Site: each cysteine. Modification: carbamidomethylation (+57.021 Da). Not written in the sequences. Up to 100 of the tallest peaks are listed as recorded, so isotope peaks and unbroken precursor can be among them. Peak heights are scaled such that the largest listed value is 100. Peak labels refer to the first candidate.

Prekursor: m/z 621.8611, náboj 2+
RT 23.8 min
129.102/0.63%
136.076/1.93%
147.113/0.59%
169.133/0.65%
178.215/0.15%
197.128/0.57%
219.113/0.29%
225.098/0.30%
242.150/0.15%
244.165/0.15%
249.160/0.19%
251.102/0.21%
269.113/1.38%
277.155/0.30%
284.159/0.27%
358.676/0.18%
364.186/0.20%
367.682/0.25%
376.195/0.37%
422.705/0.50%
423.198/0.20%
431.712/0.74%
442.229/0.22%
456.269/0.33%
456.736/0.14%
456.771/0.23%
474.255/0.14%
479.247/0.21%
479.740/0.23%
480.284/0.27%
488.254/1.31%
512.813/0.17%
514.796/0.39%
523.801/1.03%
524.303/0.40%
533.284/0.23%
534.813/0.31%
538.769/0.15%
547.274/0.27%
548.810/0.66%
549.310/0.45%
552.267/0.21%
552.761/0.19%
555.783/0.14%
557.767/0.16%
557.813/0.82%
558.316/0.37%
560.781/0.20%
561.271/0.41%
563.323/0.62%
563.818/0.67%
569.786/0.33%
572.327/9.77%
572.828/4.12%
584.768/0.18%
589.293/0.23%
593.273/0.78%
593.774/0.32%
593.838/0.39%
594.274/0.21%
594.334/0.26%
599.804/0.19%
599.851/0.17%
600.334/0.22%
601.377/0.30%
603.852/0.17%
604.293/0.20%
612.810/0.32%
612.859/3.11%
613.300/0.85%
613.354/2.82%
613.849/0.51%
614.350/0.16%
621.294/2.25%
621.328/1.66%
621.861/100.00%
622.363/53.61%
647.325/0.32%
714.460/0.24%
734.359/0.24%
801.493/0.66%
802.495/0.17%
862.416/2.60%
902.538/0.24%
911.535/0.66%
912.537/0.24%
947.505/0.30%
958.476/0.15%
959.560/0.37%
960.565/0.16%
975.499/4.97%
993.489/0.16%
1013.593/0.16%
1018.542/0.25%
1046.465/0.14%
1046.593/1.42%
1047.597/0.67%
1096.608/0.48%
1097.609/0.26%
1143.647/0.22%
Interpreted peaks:
- y1 +K, 147.113
- y5, 601.377
- y6 +L, 714.460
- y7 +S, 801.493
- y8 +T, 902.538
- y9 +G, 959.560
- y9^2, 480.284
- y10 +S, 1046.593
- y10^2, 523.801
- y11 +P, 1143.647
- y11^2, 572.327
- b2 +VP, 197.128
- b3 +S, 284.159
- b5 +GT, 442.229
- b11, 1096.608
- b11^2, 548.810
- y1-H2O, 129.102
- y10-H2O^2, 514.796
- y11-H2O^2, 563.323
- y11-NH3^2, 563.818
- a2, 169.133
- parent-H2O^2, 612.859
- parent^2, 621.861
- y10^2 M+1, 524.303
- b11^2 M+1, 549.310
- y11^2 M+1, 572.828
- parent^2 M+1, 622.363
- y7 M+1, 802.495
- y9 M+1, 960.565
- y10 M+1, 1047.597
- b11 M+1, 1097.609
Peptide candidates:
  VPSGTSLARNLK (0.99)
Mods: none
Elemental formula: C53H95N17O17
Theoretical neutral mass: 1241.7092 Da
Precursor error: -1.2 ppm
Backbone bonds with an ion: 8 of 11
Precursor neutral mass: 1241.708 Da

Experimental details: Peptide fragmentation: HCD. Origin: chemical peptide synthesis.